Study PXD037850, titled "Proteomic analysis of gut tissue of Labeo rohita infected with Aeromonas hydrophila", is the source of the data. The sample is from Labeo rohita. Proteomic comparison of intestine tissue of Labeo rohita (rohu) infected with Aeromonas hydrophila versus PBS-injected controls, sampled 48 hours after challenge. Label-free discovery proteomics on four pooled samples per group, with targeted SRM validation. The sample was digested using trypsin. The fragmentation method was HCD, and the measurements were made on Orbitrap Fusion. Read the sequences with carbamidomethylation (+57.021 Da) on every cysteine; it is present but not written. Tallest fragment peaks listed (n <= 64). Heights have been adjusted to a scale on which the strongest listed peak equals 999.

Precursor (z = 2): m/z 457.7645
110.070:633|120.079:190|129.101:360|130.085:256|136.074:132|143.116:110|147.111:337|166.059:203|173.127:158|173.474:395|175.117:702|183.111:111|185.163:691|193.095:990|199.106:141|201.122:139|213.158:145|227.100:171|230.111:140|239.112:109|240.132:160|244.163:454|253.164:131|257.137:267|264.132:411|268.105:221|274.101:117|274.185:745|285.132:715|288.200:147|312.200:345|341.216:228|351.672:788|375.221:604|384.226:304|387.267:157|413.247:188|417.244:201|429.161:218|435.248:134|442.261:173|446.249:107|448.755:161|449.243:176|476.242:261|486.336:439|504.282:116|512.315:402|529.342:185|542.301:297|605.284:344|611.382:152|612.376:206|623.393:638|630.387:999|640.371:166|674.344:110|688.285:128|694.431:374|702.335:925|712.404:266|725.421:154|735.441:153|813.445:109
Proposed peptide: FHTQILR
Conf.: 99%
Next best: none found
Modifications: none
Elemental formula: C42H67N13O10
Calculated monoisotopic mass: 913.5134 Da
Explained intensity: 29%
Bond coverage: 5 of 6
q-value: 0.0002
Source protein: Ras-related protein R-Ras (H4Q32_010084, A0ABQ8MTW7)
Order not fixed by the main ion series: Q4-I5
Assigned peaks: 175.117 [y1+]; 288.200 [y2+]; 529.342 [y4+]; 630.387 [y5+]; 384.226 [y6++]; 285.132 [b2+]; 512.315 [y4-NH3+]; 612.376 [y5-H2O+]; 375.221 [y6-H2O++]; 257.137 [a2+]; 448.755 [prec-H2O++]; 449.243 [prec-NH3++]; 110.070 [H immonium]; 120.079 [F immonium]